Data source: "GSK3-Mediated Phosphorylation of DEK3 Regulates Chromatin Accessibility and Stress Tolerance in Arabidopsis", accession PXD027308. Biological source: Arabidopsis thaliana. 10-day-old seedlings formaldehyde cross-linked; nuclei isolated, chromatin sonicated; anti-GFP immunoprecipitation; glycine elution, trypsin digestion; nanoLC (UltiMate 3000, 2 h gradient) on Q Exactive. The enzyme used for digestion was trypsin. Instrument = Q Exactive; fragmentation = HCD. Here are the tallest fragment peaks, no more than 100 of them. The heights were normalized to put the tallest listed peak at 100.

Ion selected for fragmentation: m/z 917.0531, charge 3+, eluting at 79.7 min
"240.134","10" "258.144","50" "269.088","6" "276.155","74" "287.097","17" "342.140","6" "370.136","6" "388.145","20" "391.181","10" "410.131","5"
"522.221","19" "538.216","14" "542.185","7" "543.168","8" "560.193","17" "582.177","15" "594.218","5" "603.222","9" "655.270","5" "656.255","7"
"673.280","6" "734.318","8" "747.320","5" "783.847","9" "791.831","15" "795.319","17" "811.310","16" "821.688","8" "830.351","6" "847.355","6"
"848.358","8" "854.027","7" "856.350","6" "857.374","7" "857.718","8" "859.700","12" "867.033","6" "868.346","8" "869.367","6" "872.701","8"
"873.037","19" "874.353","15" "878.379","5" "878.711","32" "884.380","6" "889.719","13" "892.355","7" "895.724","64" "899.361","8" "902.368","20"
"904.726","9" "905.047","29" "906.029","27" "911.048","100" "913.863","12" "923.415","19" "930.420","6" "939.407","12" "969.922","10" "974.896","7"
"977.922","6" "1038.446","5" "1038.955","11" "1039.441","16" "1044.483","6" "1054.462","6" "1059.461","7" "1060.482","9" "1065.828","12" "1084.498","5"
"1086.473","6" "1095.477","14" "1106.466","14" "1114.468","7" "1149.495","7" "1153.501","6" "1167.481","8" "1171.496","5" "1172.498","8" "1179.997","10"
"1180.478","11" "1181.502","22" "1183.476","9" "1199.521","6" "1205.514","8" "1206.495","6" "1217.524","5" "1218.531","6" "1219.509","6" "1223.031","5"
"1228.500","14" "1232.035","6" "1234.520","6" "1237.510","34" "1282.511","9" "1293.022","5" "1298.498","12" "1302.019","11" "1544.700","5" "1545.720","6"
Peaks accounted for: no assignments
Hits: unidentified
Observed mass: 2748.137 Da